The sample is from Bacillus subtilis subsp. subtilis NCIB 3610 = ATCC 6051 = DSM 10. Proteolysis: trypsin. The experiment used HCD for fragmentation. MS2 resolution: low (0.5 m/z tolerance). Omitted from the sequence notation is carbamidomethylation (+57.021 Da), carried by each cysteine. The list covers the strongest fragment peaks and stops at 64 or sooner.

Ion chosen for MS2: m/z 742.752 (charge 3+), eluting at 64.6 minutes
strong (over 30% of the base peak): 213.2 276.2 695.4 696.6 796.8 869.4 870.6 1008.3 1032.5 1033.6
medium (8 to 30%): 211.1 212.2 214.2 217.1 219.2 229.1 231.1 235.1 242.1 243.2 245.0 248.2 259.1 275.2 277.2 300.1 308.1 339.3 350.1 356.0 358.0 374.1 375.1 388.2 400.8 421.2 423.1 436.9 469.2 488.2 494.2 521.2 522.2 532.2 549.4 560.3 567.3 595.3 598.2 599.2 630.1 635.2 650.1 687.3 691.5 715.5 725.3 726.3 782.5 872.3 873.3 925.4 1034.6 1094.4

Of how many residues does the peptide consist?
Residue count: 18.

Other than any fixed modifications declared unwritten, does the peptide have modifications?
Negative.

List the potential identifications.
#1 IVFQFPLYWYSSPPLLKK | 0.99

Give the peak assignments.
213.2 -> b2; 275.2 -> y2; 388.2 -> y3; 488.2 -> b4; 598.2 -> y5 or b9^2; 635.2 -> b5; 691.5 -> y11^2; 695.4 -> y6; 782.5 -> y7; 796.8 -> y13^2; 869.4 -> y8; 1008.3 -> b8; 1032.5 -> y9

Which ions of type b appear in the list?
b2, b4, b5 and b8.

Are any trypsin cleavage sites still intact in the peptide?
Cleavage did not occur after K17; the total is 1.